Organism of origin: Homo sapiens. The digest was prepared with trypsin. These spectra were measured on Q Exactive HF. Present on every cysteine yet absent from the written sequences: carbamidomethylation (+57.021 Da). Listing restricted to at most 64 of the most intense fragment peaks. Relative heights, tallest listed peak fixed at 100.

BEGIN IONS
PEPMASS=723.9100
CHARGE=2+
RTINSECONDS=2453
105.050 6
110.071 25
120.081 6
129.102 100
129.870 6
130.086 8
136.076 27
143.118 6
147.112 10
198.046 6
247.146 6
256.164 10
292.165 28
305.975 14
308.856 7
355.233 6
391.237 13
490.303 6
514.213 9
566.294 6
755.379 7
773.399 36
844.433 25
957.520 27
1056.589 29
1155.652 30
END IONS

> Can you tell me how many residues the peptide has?
It has 13 residues.

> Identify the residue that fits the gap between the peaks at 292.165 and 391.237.
It works out to 99.072, which fits valine (V) (residue mass 99.068).

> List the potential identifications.
YKVVLAPETGELK
Probability correct: 90%

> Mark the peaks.
y1-H2O: 129.10
y7: 773.40
y11: 1155.65
y10: 1056.59
b2: 292.17
imm(Y): 136.08
y9: 957.52
y8: 844.43
b3: 391.24
y1: 147.11
PETGE internal: 514.21
y1-NH3: 130.09
y7-H2O: 755.38
b4: 490.30

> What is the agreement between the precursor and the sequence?
The m/z should be 723.9138 in theory, so the error is -5.2 ppm.

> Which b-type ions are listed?
b2, b3 and b4.

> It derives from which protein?
Sterol 26-hydroxylase, mitochondrial (CYP27A1, Q02318), residues 497 to 509.

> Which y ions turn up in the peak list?
y1, y7, y8, y9, y10 and y11.